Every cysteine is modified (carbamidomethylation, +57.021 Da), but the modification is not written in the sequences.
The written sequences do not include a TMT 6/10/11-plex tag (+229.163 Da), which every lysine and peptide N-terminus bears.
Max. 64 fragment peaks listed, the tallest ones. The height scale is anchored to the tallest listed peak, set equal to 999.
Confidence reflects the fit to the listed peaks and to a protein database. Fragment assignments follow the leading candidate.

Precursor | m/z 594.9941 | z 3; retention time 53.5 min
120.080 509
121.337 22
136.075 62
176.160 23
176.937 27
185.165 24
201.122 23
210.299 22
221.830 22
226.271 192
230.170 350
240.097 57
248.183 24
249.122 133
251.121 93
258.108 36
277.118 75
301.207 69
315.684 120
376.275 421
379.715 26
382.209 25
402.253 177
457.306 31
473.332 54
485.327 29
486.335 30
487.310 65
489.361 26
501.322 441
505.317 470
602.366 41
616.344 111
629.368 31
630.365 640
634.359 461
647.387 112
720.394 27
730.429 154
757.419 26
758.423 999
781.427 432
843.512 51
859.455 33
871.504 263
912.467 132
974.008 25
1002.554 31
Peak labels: 376.275 -> y1 | 505.317 -> y2 | 634.359 -> y3 | 781.427 -> y4 | 912.467 -> y5 | 301.207 -> b1 | 402.253 -> b2 | 501.322 -> b3 | 630.365 -> b4 | 758.423 -> b5 | 871.504 -> b6 | 1002.554 -> b7 | 487.310 -> y2-H2O | 616.344 -> y3-H2O | 382.209 -> y4-H2O++ | 473.332 -> a3 | 602.366 -> a4 | 730.429 -> a5 | 843.512 -> a6 | 201.122 -> TV internal | 240.097 -> EQ-H2O internal | 249.122 -> FE-CO internal | 258.108 -> EQ internal | 277.118 -> FE internal | 120.080 -> immonium F | 230.170 -> whole tag
First choice: ATVEQLMFEEK - 99%
Mods: only the fixed ones | Elemental formula: C74[13C]8H133N15[15N]2O24S | Mass error: -1.9 ppm | Intensity explained: 86% | Protein: Rab GTPase-binding effector protein 1 (RABEP1, Q15276) | Species: Homo sapiens | Neutral mass: 1781.960 Da | Order not shown by the fragments: none

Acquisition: Sample origin: Homo sapiens. Conditions of this sample: strain: SaOS-2; material: osteosarcoma cells; tmt mix: MST4 overexpression and empty vector control, three replicates each. Digestion: trypsin. Instrument used: Orbitrap Fusion. Fragmentation used: HCD.